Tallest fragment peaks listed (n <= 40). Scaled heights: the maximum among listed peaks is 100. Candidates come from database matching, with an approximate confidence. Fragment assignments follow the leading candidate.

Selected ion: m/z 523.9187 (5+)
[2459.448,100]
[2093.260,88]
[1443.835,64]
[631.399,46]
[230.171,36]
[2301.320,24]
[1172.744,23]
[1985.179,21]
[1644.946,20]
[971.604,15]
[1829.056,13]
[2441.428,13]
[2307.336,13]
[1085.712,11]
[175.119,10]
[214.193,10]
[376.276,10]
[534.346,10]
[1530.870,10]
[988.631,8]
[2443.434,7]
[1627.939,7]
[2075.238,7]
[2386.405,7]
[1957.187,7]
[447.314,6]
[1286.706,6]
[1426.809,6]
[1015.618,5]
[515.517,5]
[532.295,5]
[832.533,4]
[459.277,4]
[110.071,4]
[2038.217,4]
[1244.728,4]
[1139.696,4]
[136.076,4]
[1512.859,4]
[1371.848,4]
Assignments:
230.171	whole tag
376.276	y(1)
447.314	y(2)
534.346	y(3)
631.399	y(4)
832.533	b(4)
971.604	b(5)-NH3
988.631	b(5)
1085.712	y(6)
1139.696	b(7)-NH3
1172.744	y(7)
1426.809	b(10)-NH3
1443.835	b(10)
1512.859	b(11)-H2O
1530.870	b(11)
1957.187	a(13)
1985.179	b(13)
First choice: (tmt)-ASSK(tmt)RPATADSPK(tmt)PSAK(tmt)
Certainty: 99%
Alternatives: nothing close
Modifications: a TMT 6/10/11-plex tag on the N-terminus, a TMT 6/10/11-plex tag on K4, a TMT 6/10/11-plex tag on K13 and a TMT 6/10/11-plex tag on K17 | Formula: C103[13C]16H203N27[15N]4O33 | Calculated mass: 2614.5578 Da | Intensity explained: 44% | Species: Homo sapiens | Neutral mass: 2614.557 Da | Order not fixed by the main ion series: A1-K4, P6-D10, P12-K13

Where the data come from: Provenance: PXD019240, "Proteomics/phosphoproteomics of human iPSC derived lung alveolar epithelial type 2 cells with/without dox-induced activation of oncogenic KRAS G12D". The sample is from Homo sapiens. Recorded for this sample: strain: iPSC line with NKX2-1 GFP and SFTPC tdTomato reporters; material: iPSC-derived alveolar epithelial type 2 cells; genotype: doxycycline-inducible KRAS G12D in AAVS1; extract: whole proteome; tmt mix: doxycycline vs vehicle. Proteins were subjected to digestion with trypsin. Data acquired on Q Exactive HF-X. Note that fragments of known charge are reported as if singly charged.